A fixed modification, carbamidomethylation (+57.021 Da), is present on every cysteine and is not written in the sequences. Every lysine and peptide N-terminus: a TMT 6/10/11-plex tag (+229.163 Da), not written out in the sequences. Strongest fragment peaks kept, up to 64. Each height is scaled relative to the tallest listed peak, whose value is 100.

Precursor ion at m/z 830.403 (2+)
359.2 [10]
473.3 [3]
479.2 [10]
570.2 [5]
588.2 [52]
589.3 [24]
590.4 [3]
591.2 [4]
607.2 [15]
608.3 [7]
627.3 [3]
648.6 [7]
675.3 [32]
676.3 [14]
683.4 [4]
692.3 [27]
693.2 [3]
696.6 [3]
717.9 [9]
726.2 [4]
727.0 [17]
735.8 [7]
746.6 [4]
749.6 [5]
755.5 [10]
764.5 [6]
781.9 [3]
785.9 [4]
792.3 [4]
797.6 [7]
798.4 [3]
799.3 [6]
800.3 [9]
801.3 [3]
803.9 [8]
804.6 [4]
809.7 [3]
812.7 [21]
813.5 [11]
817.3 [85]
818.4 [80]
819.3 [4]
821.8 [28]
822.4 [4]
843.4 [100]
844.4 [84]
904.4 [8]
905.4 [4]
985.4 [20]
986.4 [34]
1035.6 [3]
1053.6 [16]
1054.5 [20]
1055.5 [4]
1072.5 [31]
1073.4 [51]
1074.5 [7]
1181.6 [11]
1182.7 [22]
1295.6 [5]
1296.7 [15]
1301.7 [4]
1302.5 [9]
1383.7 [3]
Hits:
- ETQSPAPLQNSSGD [99%]
Mods: only the fixed ones
Formula: C65[13C]4H111N18[15N]O28
Monoisotopic mass: 1658.7950 Da
Matched intensity: 46%
Measured neutral mass: 1658.791 Da
Termini: one end was not made by the enzyme
Residues whose order the peaks leave open: T2-Q3, P5-A6, P7-L8, S11-D14
Explained peaks: {"479.2": "y5", "607.2": "y6", "817.3": "y8", "985.4": "y10", "1072.5": "y11", "1301.7": "y13", "359.2": "b1", "588.2": "b3", "675.3": "b4", "843.4": "b6", "1053.6": "b8", "1181.6": "b9", "1295.6": "b10", "799.3": "y8-H2O", "800.3": "y8-NH3", "570.2": "b3-H2O", "755.5": "b5-NH3", "1035.6": "b8-H2O", "589.3": "b3 isotope", "608.3": "y6 isotope", "676.3": "b4 isotope", "801.3": "y8-NH3 isotope"}

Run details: Source organism: Rattus norvegicus. Experimental condition: strain: Han Wistar (RjHan:WI); time: 12 weeks on diet; diet: CDAA and CSAA animals mixed in one TMT plex. Peptides were generated by digestion with trypsin. The measurements used Orbitrap Fusion Lumos as the mass spectrometer and CID for fragmentation. Low-resolution MS/MS; allow 0.5 m/z on fragment masses.